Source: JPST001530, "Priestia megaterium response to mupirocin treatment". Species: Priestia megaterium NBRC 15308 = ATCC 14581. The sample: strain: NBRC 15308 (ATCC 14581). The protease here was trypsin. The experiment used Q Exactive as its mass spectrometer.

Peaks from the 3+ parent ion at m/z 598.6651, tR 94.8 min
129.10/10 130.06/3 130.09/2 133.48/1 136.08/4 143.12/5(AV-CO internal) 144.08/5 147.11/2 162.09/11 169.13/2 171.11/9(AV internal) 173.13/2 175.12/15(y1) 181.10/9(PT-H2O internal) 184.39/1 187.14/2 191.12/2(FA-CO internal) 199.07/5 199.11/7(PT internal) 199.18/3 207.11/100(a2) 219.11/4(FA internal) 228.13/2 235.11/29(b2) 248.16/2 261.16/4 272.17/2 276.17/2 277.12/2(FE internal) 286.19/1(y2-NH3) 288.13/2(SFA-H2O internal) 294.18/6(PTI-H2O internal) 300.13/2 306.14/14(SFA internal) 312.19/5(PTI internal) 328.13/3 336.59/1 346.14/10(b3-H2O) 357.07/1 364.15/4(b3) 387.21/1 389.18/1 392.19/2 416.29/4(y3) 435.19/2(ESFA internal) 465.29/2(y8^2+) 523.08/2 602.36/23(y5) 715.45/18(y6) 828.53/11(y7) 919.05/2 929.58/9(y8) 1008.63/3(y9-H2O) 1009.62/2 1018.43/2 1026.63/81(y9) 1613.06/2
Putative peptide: SFESFAVPTIIGEIKR, probability 0.99
Modified residues: none
Formula: C83H132N20O24
Theoretical neutral mass: 1792.9723 Da
Error: +0.6 ppm
Explained intensity: 82%
Backbone bonds with an ion: 9 of 15
Protein match: RNA polymerase sigma-B factor (sigB, A0A0B6AM77)
Position in protein: 81-96
Organism: Priestia megaterium
Neutral mass: 1792.973 Da